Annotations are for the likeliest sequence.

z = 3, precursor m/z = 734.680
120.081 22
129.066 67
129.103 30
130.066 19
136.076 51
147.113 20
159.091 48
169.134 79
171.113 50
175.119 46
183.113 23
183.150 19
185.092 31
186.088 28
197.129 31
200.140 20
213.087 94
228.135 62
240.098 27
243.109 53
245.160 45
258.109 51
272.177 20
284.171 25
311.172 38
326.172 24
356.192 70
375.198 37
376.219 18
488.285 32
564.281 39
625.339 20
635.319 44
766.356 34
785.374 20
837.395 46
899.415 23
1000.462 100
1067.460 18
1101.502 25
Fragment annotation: 159.091 [imm W], 175.119 [y(1)], 200.140 [a(2)], 228.135 [b(2)], 311.172 [b(3)-H2O], 375.198 [y(3)], 488.285 [y(4)], 625.339 [y(5)], 785.374 [y(6)], 899.415 [y(7)], 1000.462 [y(8)]
Possible identities: {"LNTTWLGDEATTNC(cam)HIAER": "99%"}
PTMs: carbamidomethylation on C14
Monoisotopic mass: 2201.0171 Da
Share of listed intensity explained: 29%
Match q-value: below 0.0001
Protein match: YjjI family glycine radical enzyme (PMI2509, B4EWX7)
Organism: Proteus mirabilis
Observed mass: 2201.018 Da
Likely co-fragmented peptide: LGGQIYAMAGMQTK, charge 2, m/z 734.87; its peaks: 147.113 [y(1)], 171.113 [b(2)], 356.192 [b(4)], 376.219 [y(3)], 564.281 [y(5)], 635.319 [y(6)], 766.356 [y(7)], 837.395 [y(8)]

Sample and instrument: The study's record names Candida albicans and Proteus mirabilis HI4320. Experimental condition: strain: HI4320; medium: KBM cell culture medium; treatment: none (unconditioned medium); time: 5 h. The proteins had been digested by trypsin. What were the spectra measured on? Q Exactive HF.